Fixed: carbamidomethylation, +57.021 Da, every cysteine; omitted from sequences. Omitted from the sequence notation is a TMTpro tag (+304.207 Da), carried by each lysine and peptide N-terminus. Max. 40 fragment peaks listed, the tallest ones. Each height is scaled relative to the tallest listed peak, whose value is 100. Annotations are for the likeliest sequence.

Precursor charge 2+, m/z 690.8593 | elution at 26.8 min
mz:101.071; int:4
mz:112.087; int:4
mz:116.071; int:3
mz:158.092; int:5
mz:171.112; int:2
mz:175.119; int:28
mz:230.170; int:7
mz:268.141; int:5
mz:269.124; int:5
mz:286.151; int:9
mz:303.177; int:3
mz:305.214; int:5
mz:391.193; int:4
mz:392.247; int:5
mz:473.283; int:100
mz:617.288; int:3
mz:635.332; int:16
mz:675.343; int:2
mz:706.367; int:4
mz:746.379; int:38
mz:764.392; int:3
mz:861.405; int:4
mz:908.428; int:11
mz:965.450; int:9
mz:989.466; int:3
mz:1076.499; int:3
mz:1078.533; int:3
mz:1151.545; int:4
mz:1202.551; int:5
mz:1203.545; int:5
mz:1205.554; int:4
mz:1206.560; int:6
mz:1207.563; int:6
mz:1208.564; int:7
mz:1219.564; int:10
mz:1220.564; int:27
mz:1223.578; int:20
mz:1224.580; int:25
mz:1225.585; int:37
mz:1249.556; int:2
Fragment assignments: imm. Q = 101.07, imm. R-NH3 = 112.09, y(1)-NH3 = 158.09, int. GL = 171.11, y(1) = 175.12, y(2)-NH3 = 286.15, y(2) = 303.18, cleaved tag = 305.21, b(1) = 392.25, y(4) = 473.28, b(3) = 635.33, y(6) = 675.34, b(4) = 706.37, y(7) = 746.38, y(8) = 861.41, b(6) = 908.43, b(7) = 965.45, y(9) = 989.47, b(8) = 1078.53
Best hit: SQDASDGLQR [0.90]
PTMs: only the fixed ones; Error: +5.4 ppm; Bond coverage: 8 of 9; Source protein: Endothelial protein C receptor (PROCR, Q9UNN8); Position in protein: 18-27; Order not shown by the fragments: S5-D6

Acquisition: Species sampled: Homo sapiens. Sample details: strain: PC3; fraction: 17. The proteins had been digested by trypsin. Data were collected with HCD fragmentation on Q Exactive.